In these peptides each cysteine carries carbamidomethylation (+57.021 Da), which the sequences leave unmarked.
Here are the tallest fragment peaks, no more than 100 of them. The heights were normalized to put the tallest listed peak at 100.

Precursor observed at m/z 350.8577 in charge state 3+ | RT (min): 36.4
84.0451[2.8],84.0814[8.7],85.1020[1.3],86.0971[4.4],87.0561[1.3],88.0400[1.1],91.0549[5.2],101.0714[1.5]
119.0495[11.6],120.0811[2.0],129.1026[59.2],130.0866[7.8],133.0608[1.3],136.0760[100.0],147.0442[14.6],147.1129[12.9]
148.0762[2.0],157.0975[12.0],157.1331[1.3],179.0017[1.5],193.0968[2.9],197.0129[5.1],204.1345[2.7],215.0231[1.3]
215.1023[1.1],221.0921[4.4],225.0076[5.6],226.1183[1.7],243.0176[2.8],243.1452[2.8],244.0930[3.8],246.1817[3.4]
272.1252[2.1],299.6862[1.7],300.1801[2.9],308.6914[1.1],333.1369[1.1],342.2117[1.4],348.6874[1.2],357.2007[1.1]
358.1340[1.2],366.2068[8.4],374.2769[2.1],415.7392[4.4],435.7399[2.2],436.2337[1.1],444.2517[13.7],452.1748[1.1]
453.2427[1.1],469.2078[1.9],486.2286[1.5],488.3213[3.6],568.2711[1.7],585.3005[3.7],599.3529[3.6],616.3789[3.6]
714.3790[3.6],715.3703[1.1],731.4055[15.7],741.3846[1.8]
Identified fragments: 147.1129 y1 +K, 246.1817 y2 +V, 374.2769 y3 +K, 488.3213 y4 +N, 616.3789 y5 +Q, 308.6914 y5++, 731.4055 y6 +D, 366.2068 y6++, 415.7392 y7++ +V, 444.2517 y8++ +G, 221.0921 b2 +YG, 129.1026 y1-H2O, 130.0866 y1-NH3, 599.3529 y5-NH3, 300.1801 y5-NH3++, 714.3790 y6-NH3, 357.2007 y6-H2O++, 435.7399 y8-NH3++, 193.0968 a2, 157.0975 internal GV, 215.1023 internal VD, 243.1452 internal NK, 244.0930 internal DQ, 272.1252 internal GVD, 342.2117 internal NKV, 358.1340 internal DQN, 486.2286 internal DQNK, 84.0451 immonium Q-NH3, 84.0814 immonium K-NH3, 87.0561 immonium N, 88.0400 immonium D, 101.0714 immonium Q, 136.0760 immonium Y
Interpretation: YGVDQNKVK
Assignment confidence: 99%
Modified residues: none
Chemical formula: C46H75N13O15
Cleavages seen: 8 of 8
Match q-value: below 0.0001
Observed mass: 1049.551 Da
Residues whose order the peaks leave open: none

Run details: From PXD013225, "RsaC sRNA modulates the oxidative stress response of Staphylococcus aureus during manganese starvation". The biological source of the sample is Staphylococcus aureus. Cytoplasmic protein extracts from cells grown 6 h, trypsin digestion, label-free spectral count nanoLC-MS/MS (TripleTOF 5600 or Q Exactive), in triplicate. Experimental condition: material: cytoplasmic proteins; method: label-free nanoLC-MS/MS. Proteolytic enzyme: trypsin.